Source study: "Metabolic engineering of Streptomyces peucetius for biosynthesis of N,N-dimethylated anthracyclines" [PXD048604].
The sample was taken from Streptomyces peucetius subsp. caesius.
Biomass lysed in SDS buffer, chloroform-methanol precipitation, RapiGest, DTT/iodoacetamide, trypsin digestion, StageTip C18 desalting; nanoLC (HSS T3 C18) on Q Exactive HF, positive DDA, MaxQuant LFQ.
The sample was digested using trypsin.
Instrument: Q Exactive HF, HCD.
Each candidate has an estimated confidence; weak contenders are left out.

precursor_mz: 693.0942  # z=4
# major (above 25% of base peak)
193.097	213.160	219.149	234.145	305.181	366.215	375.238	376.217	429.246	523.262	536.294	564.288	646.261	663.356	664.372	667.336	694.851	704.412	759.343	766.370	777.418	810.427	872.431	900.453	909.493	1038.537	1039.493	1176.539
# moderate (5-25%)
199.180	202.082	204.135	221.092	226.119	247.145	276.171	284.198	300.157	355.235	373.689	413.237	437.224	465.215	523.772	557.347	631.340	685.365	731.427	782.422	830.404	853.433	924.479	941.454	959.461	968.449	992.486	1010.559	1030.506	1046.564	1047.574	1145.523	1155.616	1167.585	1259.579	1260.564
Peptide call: AAQGHVVFVNSGAGLNAHADWGAYAASK
ID confidence: near certain
Theoretical neutral mass: 2768.3419 Da
Intensity explained: 34%
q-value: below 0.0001
Order not fixed by the main ion series: A1-H5, N10-S11, G14-A17, G22-Y24, S27-K28
Marked peaks:
234.15	y2
305.18	y3
376.22	y4
437.22	a5
465.22	b5
536.29	a6
564.29	b6
663.36	b7
667.34	y7
766.37	y15++
810.43	b8
830.40	y17++
853.43	y8
909.49	b9
968.45	y9
1039.49	y10
1167.59	b12
1176.54	y11
1259.58	b26-H2O++